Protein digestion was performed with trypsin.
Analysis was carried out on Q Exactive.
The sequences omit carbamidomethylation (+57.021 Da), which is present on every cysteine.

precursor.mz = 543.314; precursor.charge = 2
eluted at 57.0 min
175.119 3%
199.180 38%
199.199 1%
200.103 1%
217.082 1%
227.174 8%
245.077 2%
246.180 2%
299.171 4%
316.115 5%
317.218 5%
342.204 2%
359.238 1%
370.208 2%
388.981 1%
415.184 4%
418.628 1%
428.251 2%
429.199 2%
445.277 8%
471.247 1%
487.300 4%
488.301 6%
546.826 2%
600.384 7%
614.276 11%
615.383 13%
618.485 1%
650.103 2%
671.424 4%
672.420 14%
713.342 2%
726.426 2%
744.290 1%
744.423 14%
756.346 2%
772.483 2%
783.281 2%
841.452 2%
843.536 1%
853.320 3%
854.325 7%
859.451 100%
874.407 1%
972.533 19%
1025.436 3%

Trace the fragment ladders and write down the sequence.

Neutral mass 1084.613 Da (precursor m/z 543.314, 2+).

y-ion ladder, read starting at the C-terminus, from H2O plus a proton (19.018):
y2 246.180: +227.162 = a gap that fits K + V (order open)
y3 317.218: +71.038 = A
y4 445.277: +128.059 = Q
y6 615.383: +170.106 = a gap that fits A + V, or G + L/I (order open)
y7 744.423: +129.040 = E
y8 859.451: +115.028 = D
y9 972.533: +113.082 = L/I
Last y -> MH+ (whole peptide): 113.09 = L/I

We read the b series from the N-terminus, starting from a proton (1.007):
b2 227.174: +226.167 = perhaps L/I + L/I
b3 342.204: +115.030 = D
b4 471.247: +129.043 = E

These steps get as far as LLDE<170.106>QA<227.162>, leaving the gaps open. Mass does not tell L from I, so L stands for either.

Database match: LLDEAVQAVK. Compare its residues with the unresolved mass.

170.106 = AV (calculated 170.106)
227.162 = VK (calculated 227.163)
Calculated mass 1084.613 Da; observed 1084.613 Da.

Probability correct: 0.99
Matched peaks: y2 (246.180); y3 (317.218); y4 (445.277); y6 (615.383); y7 (744.423); y8 (859.451); y9 (972.533); b2 (227.174); b3 (342.204); b4 (471.247); y4-NH3 (428.251); y7-H2O (726.426); y8-H2O (841.452); a2 (199.180); int(QA) (200.103); int(DE-CO) (217.082); int(DE) (245.077); int(AVQ) (299.171); int(DEA) (316.115); int(AVQA) (370.208); int(DEAV) (415.184); int(LDEA) (429.199)